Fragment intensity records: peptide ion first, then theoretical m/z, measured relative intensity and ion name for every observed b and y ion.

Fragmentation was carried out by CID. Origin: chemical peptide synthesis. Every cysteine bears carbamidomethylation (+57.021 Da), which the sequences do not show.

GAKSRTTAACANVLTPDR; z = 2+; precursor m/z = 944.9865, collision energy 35
387.199 16 "y_3"
488.246 9 "y_4"
500.294 14 "b_5"
502.751 2 "b_10²⁺"
523.258 5 "y_9²⁺"
594.296 2 "y_11²⁺"
595.291 5 "b_12²⁺"
601.330 16 "y_5"
644.825 7 "b_13²⁺"
695.343 5 "y_13²⁺"
700.399 11 "y_6"
701.367 11 "b_14²⁺"
702.389 9 "b_7"
751.891 11 "b_15²⁺"
773.426 18 "b_8"
800.417 7 "b_16²⁺"
814.442 16 "y_7"
816.910 25 "y_15²⁺"
844.464 16 "b_9"
857.931 7 "b_17²⁺"
880.957 39 "y_16²⁺"
885.479 16 "y_8"
916.476 11 "y_17²⁺"
1004.494 5 "b_10"
1045.510 18 "y_9"
1075.531 7 "b_11"
1116.547 20 "y_10"
1187.584 18 "y_11"
1189.574 7 "b_12"
1288.631 39 "y_12"
1389.679 32 "y_13"
1401.727 20 "b_14"
1502.774 20 "b_15"
1714.854 100 "b_17"

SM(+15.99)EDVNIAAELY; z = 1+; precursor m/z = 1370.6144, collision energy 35
479.144 2 "b_4"
578.213 3 "b_5"
679.366 2 "y_6"
692.256 3 "b_6"
793.409 4 "y_7"
805.340 27 "b_7"
876.377 13 "b_8"
947.414 17 "b_9"
1076.456 51 "b_10"
1136.547 2 "y_10"
1189.541 100 "b_11"

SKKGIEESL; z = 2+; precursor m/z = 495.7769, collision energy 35
201.129 10 "b_4²⁺"
216.134 30 "b_2"
219.134 54 "y_2"
322.192 4 "b_6²⁺"
344.229 10 "b_3"
348.177 10 "y_3"
386.714 25 "b_7²⁺"
388.213 1 "y_7²⁺"
401.251 10 "b_4"
430.230 100 "b_8²⁺"
452.261 13 "y_8²⁺"
477.219 39 "y_4"
514.335 44 "b_5"
590.303 3 "y_5"
643.377 52 "b_6"
647.325 7 "y_6"
772.420 77 "b_7"
775.420 79 "y_7"
859.452 18 "b_8"

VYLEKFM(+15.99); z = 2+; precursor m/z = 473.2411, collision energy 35
166.053 2 "y_1"
263.139 42 "b_2"
342.175 3 "y_5²⁺"
376.223 10 "b_3"
390.718 3 "b_6²⁺"
423.707 5 "y_6²⁺"
441.217 7 "y_3"
505.266 3 "b_4"
570.259 22 "y_4"
683.343 100 "y_5"
780.429 2 "b_6"
846.407 5 "y_6"

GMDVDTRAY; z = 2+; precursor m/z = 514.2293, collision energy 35
182.081 19 "y_1"
189.069 15 "b_2"
253.118 19 "y_2"
304.096 36 "b_3"
388.174 2 "b_7²⁺"
403.165 35 "b_4"
409.219 17 "y_3"
420.198 7 "y_7²⁺"
423.692 13 "b_8²⁺"
485.719 3 "y_8²⁺"
510.267 6 "y_4"
619.239 6 "b_6"
625.294 100 "y_5"
724.362 28 "y_6"
775.340 33 "b_7"
839.389 57 "y_7"
846.377 35 "b_8"

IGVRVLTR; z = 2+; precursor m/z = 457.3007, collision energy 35
171.113 13 "b_2"
175.119 93 "y_1"
213.645 2 "b_4²⁺"
244.663 9 "y_4²⁺"
263.179 2 "b_5²⁺"
270.181 8 "b_3"
276.167 22 "y_2"
319.721 2 "b_6²⁺"
322.714 10 "y_5²⁺"
370.245 10 "b_7²⁺"
372.248 26 "y_6²⁺"
389.251 37 "y_3"
400.759 37 "y_7²⁺"
426.282 98 "b_4"
488.319 88 "y_4"
525.351 17 "b_5"
638.435 67 "b_6"
644.420 3 "y_5"
739.482 100 "b_7"
800.510 2 "y_7"

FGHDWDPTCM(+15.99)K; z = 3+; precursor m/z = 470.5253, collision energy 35
322.135 3 "b_5²⁺"
326.643 46 "y_5²⁺"
342.156 2 "b_3"
379.648 100 "b_6²⁺"
384.157 3 "y_6²⁺"
428.175 5 "b_7²⁺"
454.179 6 "y_3"
457.183 4 "b_4"
478.698 4 "b_8²⁺"
555.227 6 "y_4"
632.232 3 "b_10²⁺"
643.262 4 "b_5"
652.279 32 "y_5"
758.289 27 "b_6"

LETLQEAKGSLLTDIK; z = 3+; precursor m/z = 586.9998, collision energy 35
243.134 10 "b_2"
260.197 7 "y_2"
344.182 1 "b_3"
457.266 2 "b_4"
476.271 4 "y_4"
485.764 1 "b_9²⁺"
487.798 2 "y_9²⁺"
523.316 4 "y_10²⁺"
529.280 2 "b_10²⁺"
642.364 2 "b_12²⁺"
651.867 8 "y_12²⁺"
702.440 2 "y_6"
708.409 8 "y_13²⁺"
750.401 4 "b_14²⁺"
758.933 100 "y_14²⁺"
785.404 1 "b_7"
806.943 1 "b_15²⁺"
823.454 8 "y_15²⁺"
846.493 3 "y_8"
970.520 1 "b_9"
974.588 1 "y_9"

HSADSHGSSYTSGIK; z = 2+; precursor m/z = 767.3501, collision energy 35
225.098 10 "b_2"
260.197 6 "y_2"
296.135 6 "b_3"
317.218 9 "y_3"
404.250 9 "y_4"
411.162 48 "b_4"
498.194 15 "b_5"
505.298 12 "y_5"
515.205 4 "b_10²⁺"
518.757 2 "y_10²⁺"
562.273 15 "y_11²⁺"
565.729 4 "b_11²⁺"
609.245 2 "b_12²⁺"
619.786 28 "y_12²⁺"
635.253 23 "b_6"
637.755 47 "b_13²⁺"
655.305 27 "y_13²⁺"
668.361 12 "y_6"
692.275 13 "b_7"
694.297 43 "b_14²⁺"
698.821 100 "y_14²⁺"
755.393 23 "y_7"
779.307 7 "b_8"
842.425 23 "y_8"
866.339 3 "b_9"
899.447 92 "y_9"
1029.402 9 "b_10"
1036.506 45 "y_10"
1123.538 92 "y_11"
1130.450 8 "b_11"
1217.482 5 "b_12"
1238.565 31 "y_12"
1274.503 9 "b_13"
1309.602 63 "y_13"
1387.587 12 "b_14"
1396.634 16 "y_14"